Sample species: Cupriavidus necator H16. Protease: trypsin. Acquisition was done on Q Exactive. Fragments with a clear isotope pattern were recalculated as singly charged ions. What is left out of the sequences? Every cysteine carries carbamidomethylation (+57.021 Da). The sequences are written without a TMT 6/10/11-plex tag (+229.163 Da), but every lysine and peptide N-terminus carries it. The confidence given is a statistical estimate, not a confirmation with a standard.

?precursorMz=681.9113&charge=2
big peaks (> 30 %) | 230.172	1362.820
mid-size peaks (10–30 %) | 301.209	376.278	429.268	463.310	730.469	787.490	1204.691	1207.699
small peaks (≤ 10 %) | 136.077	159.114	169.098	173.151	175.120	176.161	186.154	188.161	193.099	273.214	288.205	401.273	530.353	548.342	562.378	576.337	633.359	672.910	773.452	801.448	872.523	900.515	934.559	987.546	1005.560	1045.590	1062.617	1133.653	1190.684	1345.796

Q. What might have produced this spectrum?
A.
* AQFGPAVSK [99%]

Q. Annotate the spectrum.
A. 376.278 [y1+], 463.310 [y2+], 562.378 [y3+], 730.469 [y5+], 787.490 [y6+], 934.559 [y7+], 1062.617 [y8+], 301.209 [b1+], 429.268 [b2+], 576.337 [b3+], 633.359 [b4+], 801.448 [b6+], 900.515 [b7+], 987.546 [b8+], 1045.590 [y8-NH3+], 273.214 [a1+], 401.273 [a2+], 548.342 [a3+], 773.452 [a6+], 872.523 [a7+], 672.910 [precursor-H2O++], 1362.820 [precursor+], 169.098 [int(PA)], 230.172 [tag ion]

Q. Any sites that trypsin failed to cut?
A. No site was missed.

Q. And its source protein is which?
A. Sulfur oxidation protein (SoxZ) (soxZ, Q0K5U5), residues 59 to 67.